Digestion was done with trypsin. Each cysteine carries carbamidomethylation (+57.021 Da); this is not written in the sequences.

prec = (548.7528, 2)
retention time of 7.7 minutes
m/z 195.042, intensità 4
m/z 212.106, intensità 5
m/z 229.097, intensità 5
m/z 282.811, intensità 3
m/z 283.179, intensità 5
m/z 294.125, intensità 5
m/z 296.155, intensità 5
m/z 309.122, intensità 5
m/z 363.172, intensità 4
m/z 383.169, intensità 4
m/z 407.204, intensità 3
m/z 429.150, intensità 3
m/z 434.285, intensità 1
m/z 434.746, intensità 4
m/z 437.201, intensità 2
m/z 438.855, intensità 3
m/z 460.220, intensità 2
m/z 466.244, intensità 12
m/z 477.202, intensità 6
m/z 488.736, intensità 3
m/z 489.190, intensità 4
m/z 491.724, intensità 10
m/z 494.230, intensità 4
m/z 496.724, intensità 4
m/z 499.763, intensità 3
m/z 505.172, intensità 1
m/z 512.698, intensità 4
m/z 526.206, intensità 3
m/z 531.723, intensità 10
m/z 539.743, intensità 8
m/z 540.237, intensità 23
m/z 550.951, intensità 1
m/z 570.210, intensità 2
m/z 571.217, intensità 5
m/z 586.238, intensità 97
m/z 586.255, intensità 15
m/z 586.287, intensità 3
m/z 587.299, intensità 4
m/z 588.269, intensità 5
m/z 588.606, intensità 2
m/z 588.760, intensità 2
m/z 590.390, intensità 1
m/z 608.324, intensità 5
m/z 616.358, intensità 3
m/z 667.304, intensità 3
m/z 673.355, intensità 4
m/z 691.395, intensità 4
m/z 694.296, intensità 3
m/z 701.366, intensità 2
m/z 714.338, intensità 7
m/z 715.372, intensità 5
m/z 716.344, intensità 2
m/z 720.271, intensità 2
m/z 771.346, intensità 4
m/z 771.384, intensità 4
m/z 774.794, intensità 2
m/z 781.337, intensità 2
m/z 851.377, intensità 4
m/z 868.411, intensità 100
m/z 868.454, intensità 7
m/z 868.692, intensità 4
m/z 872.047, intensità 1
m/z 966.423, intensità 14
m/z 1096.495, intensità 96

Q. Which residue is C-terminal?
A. Arginine (R)

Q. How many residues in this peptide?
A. Length: 9 residues.

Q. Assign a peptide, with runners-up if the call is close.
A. NNPGKPY[+79.9663]AR
Estimated probability: 99%

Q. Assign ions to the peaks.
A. y7 (868.411); y4 (586.238); prec (1096.495); prec-NH3++ (540.237); y8++ (491.724); prec-H2O++ (539.743); y5 (714.338); internal NP (212.106); b2 (229.097); b3-NH3 (309.122); b6 (608.324); internal PGK (283.179); y3 (489.190); b4 (383.169); y6 (771.346); y7-NH3 (851.377); b5-NH3 (494.230); internal PGKPY[+79.9663]A (694.296); internal GKPY[+79.9663] (526.206); prec-H3PO4++ (499.763)

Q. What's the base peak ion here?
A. m/z 868.411: y7, the last 7 residues (PGKPYAR), charge 1+.